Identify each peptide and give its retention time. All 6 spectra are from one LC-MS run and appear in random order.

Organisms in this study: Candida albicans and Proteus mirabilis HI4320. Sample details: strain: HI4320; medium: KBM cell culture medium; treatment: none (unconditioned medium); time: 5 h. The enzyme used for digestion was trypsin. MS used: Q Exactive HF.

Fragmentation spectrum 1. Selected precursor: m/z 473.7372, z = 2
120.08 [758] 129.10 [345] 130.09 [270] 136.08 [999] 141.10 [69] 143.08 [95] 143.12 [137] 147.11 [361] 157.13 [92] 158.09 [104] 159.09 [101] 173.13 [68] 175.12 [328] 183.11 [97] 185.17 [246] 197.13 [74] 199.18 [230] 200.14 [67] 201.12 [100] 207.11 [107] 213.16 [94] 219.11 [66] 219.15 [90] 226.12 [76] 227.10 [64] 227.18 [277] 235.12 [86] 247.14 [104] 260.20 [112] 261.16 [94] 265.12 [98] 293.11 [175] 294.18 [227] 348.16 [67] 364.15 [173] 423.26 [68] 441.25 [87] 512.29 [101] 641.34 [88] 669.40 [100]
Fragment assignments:
mz,ion
147.11,y1
294.18,y2
441.25,y3
512.29,y4
143.08,b2
129.10,y1-H2O
130.09,y1-NH3
219.11,int(AF)
265.12,int(YE-CO)
293.11,int(YE)
348.16,int(EAF)
364.15,int(AYE)
120.08,F immonium
136.08,Y immonium
Candidate: AAYEAFFK
Reliability: confident, 99%
Elution time: 65.2 minutes

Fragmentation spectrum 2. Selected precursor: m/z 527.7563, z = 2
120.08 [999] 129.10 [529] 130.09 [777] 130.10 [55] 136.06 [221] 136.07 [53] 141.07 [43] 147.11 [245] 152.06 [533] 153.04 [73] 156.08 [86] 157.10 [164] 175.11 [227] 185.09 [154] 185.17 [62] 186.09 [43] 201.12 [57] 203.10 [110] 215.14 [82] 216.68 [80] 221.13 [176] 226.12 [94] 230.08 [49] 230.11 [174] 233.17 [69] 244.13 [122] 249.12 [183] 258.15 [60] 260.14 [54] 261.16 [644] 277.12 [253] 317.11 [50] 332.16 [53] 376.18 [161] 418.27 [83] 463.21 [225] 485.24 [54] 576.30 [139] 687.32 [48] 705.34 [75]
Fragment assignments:
mz,ion
147.11,y1
261.16,y2
376.18,y3
463.21,y4
576.30,y5
705.34,y6
203.10,b2
129.10,y1-H2O
130.09,y1-NH3
244.13,y2-NH3
687.32,y6-H2O
185.09,b2-H2O
332.16,b3-H2O
175.11,a2
201.12,int(IS)
221.13,int(TF-CO)
230.08,int(N(deam)N)
249.12,int(TF)
277.12,int(FE)
317.11,int(SN(deam)N)
120.08,F immonium
Candidate: TTFEISN(deam)NK
Reliability: fairly confident, 95%
Elution time: 34.3 minutes

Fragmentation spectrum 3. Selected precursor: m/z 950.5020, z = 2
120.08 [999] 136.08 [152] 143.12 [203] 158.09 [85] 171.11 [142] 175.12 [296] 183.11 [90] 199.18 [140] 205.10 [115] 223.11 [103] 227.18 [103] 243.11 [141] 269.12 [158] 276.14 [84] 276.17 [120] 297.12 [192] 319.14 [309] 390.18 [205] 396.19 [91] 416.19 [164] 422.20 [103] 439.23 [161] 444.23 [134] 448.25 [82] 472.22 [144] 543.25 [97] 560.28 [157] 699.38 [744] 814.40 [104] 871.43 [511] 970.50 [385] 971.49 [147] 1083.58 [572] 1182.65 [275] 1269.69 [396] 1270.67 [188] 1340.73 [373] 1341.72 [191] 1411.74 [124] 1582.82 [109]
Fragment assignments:
mz,ion
175.12,y1
276.17,y2
439.23,y3
699.38,y5
871.43,y7
970.50,y8
1083.58,y9
1182.65,y10
1269.69,y11
1340.73,y12
1411.74,y13
1582.82,y15
171.11,b2
560.28,b6
158.09,y1-NH3
422.20,y3-NH3
472.22,b5-NH3
543.25,b6-NH3
143.12,a2
205.10,int(FG)
243.11,int(GNA)
319.14,int(FGN)
390.18,int(FGNA)
120.08,F immonium
136.08,Y immonium
Candidate: AVFGNAASVLVGDFIYTR
Reliability: confident, 99%
Elution time: 162.9 minutes

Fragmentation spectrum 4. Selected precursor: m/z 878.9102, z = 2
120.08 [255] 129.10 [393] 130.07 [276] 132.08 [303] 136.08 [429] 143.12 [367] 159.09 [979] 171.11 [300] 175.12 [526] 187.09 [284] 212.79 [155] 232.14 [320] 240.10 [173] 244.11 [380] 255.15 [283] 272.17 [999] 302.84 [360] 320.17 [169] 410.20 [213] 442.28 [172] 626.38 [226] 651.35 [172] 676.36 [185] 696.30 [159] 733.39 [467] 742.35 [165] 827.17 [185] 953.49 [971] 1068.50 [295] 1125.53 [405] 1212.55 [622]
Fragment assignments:
mz,ion
175.12,y1
272.17,y2
442.28,y4
733.39,y7
953.49,y9
1068.50,y10
1125.53,y11
1212.55,y12
171.11,b2
255.15,y2-NH3
143.12,a2
244.11,int(GW)
120.08,F immonium
136.08,Y immonium
159.09,W immonium
Candidate: VAMGWSGN(deam)GYGFSAVPR
Reliability: confident, 99%
Elution time: 133.4 minutes

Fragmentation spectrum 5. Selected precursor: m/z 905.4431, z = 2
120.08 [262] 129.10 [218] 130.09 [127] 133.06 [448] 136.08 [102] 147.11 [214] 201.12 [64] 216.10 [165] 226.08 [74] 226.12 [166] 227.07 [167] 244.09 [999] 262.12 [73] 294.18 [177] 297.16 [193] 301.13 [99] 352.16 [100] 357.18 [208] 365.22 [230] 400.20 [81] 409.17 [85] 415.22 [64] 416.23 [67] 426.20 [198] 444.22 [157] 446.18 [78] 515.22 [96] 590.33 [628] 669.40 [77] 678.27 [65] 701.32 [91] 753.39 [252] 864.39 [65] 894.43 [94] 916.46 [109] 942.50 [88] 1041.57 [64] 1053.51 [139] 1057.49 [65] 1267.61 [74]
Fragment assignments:
mz,ion
147.11,y1
294.18,y2
365.22,y3
590.33,y5
753.39,y6
916.46,y7
1053.51,y8
1267.61,y10
244.09,b2
357.18,b3
894.43,b8
1057.49,b9
129.10,y1-H2O
130.09,y1-NH3
226.08,b2-H2O
227.07,b2-NH3
426.20,b4-H2O
216.10,a2
201.12,int(LS)
226.12,int(PQ)
297.16,int(PQA)
301.13,int(HY)
352.16,int(DVH)
400.20,int(VHY)
415.22,int(LSVD)
515.22,int(DVHY)
120.08,F immonium
136.08,Y immonium
Candidate: DQLSVDVHYYPQAFK
Reliability: confident, 99%
Elution time: 97.7 minutes

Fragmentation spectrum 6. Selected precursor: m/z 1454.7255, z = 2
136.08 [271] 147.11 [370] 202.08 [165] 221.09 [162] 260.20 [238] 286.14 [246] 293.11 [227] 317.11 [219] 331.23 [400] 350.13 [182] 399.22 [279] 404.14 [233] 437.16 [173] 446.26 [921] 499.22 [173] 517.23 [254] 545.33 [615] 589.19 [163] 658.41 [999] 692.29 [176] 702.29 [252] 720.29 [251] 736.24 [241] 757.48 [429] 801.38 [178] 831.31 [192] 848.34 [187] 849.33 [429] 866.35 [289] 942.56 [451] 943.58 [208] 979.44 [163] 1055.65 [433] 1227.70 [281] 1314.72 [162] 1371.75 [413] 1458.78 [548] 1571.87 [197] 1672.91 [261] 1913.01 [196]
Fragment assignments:
mz,ion
147.11,y1
260.20,y2
331.23,y3
446.26,y4
545.33,y5
658.41,y6
757.48,y7
942.56,y9
1055.65,y10
1227.70,y12
1314.72,y13
1371.75,y14
1458.78,y15
1571.87,y16
1672.91,y17
517.23,b5
866.35,b8
979.44,b9
499.22,b5-H2O
720.29,b7-NH3
848.34,b8-H2O
849.33,b8-NH3
202.08,int(NS)
221.09,int(GY)
286.14,int(GDL)
293.11,int(YE)
317.11,int(SDN)
350.13,int(GYE)
399.22,int(LVDA)
404.14,int(SDNS)
136.08,Y immonium
Candidate: LSDNSGYEIQETLSGSGDLGQVLVDAIK
Reliability: confident, 99%
Elution time: 167.1 minutes